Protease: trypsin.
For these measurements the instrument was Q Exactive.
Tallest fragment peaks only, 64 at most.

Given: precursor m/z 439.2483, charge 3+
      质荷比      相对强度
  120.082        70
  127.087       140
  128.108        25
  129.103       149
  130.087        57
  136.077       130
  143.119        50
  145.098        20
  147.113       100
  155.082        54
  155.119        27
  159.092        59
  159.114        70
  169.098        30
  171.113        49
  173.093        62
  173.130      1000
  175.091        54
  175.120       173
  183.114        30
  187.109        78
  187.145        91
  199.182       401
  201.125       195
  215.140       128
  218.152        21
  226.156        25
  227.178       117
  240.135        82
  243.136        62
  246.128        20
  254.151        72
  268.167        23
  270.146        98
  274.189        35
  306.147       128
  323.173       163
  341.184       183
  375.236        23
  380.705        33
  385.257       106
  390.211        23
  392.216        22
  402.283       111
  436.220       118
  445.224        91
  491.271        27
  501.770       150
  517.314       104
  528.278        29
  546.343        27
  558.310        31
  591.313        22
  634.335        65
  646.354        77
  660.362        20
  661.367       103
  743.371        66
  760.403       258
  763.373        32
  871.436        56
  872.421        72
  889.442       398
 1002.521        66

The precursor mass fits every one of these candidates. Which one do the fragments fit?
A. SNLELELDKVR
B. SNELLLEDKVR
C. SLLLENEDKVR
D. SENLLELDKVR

Choose C, SLLLENEDKVR.

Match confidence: 99%
Peak identities: {"a2": 173.13, "y1": 175.12, "b2-H2O": 183.11, "int LL-CO": 199.18, "b2": 201.13, "int LE-CO": 215.14, "int LL": 227.18, "int LE": 243.14, "y2": 274.19, "y6²⁺": 380.71, "y3-NH3": 385.26, "y3": 402.28, "y7-H2O²⁺": 436.22, "y7²⁺": 445.22, "y8²⁺": 501.77, "y4": 517.31, "y9²⁺": 558.31, "y5": 646.35, "y6-NH3": 743.37, "y6": 760.40, "y7-H2O": 871.44, "y7-NH3": 872.42, "y7": 889.44, "y8": 1002.52}